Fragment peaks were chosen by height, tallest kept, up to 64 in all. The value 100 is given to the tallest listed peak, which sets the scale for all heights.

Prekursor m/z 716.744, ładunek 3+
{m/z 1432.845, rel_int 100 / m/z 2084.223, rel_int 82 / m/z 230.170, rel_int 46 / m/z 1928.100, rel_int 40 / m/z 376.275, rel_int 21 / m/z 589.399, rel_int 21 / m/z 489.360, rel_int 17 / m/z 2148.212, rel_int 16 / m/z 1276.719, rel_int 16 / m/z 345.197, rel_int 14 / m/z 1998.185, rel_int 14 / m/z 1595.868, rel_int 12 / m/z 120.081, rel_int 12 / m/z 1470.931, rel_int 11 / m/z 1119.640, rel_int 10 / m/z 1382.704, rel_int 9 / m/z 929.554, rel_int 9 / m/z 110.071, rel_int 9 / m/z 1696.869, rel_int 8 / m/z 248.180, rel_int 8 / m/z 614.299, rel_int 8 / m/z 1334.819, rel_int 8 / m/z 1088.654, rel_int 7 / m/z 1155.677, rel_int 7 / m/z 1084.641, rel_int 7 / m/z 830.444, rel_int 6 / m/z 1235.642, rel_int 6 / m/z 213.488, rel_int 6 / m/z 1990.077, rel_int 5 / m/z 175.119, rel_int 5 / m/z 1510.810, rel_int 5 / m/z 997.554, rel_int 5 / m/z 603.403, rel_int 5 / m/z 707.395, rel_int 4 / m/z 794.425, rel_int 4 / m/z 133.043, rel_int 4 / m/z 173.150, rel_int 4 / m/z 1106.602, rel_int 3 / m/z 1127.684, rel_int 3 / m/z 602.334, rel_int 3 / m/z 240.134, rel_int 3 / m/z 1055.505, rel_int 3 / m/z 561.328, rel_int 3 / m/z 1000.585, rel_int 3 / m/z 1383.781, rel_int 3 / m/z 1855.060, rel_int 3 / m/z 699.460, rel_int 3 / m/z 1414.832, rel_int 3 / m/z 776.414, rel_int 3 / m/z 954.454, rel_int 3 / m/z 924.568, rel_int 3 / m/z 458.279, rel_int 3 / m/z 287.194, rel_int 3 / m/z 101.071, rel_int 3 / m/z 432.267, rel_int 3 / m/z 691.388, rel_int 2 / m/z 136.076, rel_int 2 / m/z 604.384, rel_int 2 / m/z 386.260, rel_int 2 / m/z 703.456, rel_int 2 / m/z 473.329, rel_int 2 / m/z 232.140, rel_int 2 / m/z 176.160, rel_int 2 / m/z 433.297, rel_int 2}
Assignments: 230.170 tag ion; 376.275 y1; 489.360 y2; 604.384 y3; 614.299 b4-CH4SO; 703.456 y4; 830.444 b11++; 929.554 y6; 1000.585 y7; 1084.641 b6-CH4SO; 1155.677 b7-CH4SO; 1470.931 y9; 1595.868 b11-CH4SO; 2148.212 precursor
Best match: (tmt)-M(ox)EGDLK(tmt)APEVDIK(tmt) (90%)
PTMs: a TMT 6/10/11-plex tag on the N-terminus, oxidation on M1, a TMT 6/10/11-plex tag on K6 and a TMT 6/10/11-plex tag on K13; Chemical formula: C86[13C]12H165N18[15N]3O29S; Share of listed intensity explained: 26%; Backbone bonds with an ion: 7 of 12; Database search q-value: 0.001; Species: Homo sapiens; Measured neutral mass: 2147.210 Da

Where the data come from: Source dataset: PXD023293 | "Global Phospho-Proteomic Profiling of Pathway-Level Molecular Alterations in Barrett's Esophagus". organism=Homo sapiens. Sample details: material: esophageal biopsy; multiplexed: Barrett's esophagus, paired adjacent normal and non-Barrett's control biopsies. For digestion, trypsin was used. Run on Q Exactive HF-X. Multiply charged fragments may be listed at their singly charged m/z, since the data were charge-deconvoluted.